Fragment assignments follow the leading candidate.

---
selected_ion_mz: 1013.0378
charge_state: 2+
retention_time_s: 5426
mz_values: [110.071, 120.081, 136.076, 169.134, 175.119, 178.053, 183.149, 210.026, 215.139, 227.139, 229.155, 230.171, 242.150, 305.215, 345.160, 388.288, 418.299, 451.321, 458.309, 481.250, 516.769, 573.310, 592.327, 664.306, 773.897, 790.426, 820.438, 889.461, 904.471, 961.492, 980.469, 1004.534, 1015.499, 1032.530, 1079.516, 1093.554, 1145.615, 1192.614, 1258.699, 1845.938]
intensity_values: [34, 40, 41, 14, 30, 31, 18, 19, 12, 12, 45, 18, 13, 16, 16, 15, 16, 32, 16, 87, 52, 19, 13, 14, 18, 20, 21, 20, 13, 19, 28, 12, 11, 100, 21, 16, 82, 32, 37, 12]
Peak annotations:
1032.530: b7
1145.615: b8
136.076: imm. Y
1258.699: b9
790.426: b4
961.492: b6
305.215: cleaved tag
345.160: internal C[+57.0215]AL
418.299: b1
904.471: b5
242.150: internal GAL
1004.534: precursor-NH3²⁺
1015.499: b7-NH3
Leading candidate: [+304.2071]-LNEENGALLQC[+57.0215]ALLY
Probability: 0.99
Also possible: n/a
Modifications: a TMTpro tag on the N-terminus and carbamidomethylation on C11; Elemental formula: C83[13C]7H146N20[15N]2O28S; Error: +1.8 ppm; Intensity explained: 37%; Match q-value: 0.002; Protein match: SEC24 homolog C, COPII coat complex component (Sec24c, G3X972); Protein positions: 801-815; Precursor neutral mass: 2024.061 Da; Peptide ends: one end was not made by the enzyme; Order not fixed by the main ion series: N2-E4, Q10-Y15

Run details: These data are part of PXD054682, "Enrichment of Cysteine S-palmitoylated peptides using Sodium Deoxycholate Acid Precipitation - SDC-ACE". The study's record names Acyrthosiphon pisum and Mus musculus. Sample conditions: material: tissue membrane protein fraction (pooled TMT mix of six tissues); tmt channels: kidney, heart, brain, liver, brown adipose tissue, white adipose tissue (2 replicates each), tissue mixture; extract: SDC-ACE enriched de-palmitoylated peptides; method: TMTpro labelling, high pH RP fractionation, Orbitrap Exploris 480, HCD; fraction: high pH fraction 05. Enzyme: trypsin. Fragmentation method: HCD.